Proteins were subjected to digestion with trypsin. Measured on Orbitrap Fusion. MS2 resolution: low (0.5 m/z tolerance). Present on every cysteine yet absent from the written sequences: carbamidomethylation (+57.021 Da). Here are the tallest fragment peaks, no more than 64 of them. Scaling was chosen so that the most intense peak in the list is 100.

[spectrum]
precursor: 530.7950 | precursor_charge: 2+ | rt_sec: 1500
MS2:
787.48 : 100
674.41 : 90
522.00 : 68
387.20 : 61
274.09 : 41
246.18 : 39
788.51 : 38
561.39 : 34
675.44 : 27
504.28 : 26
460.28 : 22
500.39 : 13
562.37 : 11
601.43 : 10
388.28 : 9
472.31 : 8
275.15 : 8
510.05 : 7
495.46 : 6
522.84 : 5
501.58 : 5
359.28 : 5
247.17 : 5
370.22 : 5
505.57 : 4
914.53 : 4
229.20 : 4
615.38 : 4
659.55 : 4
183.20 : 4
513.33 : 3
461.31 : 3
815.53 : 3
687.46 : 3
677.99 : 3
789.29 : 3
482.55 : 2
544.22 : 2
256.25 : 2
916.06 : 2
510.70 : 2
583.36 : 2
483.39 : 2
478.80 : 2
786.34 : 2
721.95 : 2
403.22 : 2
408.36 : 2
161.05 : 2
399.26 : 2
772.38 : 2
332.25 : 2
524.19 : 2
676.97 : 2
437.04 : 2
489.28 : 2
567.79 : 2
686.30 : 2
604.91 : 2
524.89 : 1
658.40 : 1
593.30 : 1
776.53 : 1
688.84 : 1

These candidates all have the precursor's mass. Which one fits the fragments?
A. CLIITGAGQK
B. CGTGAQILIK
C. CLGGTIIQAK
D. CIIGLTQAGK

Best fit: A

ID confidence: very strong
Fragment assignments: y2 +QK 275.15; y3 +G 332.25; y4 +A 403.22; y5 +G 460.28; y6 +T 561.39; y7 +I 674.41; y8 +I 787.48; b2 +CL 274.09; b3 +I 387.20; b4 +I 500.39; b5 +T 601.43; b6 +G 658.40; b8 +AG 786.34; b9 +Q 914.53; y6-NH3 544.22; b2-H2O 256.25; b5-H2O 583.36; a2 246.18; a3 359.28; a4 472.31; p-H2O++ 522.00; b3 13C 388.28; y5 13C 461.31; b4 13C 501.58; y6 13C 562.37; y7 13C 675.44; y8 13C 788.51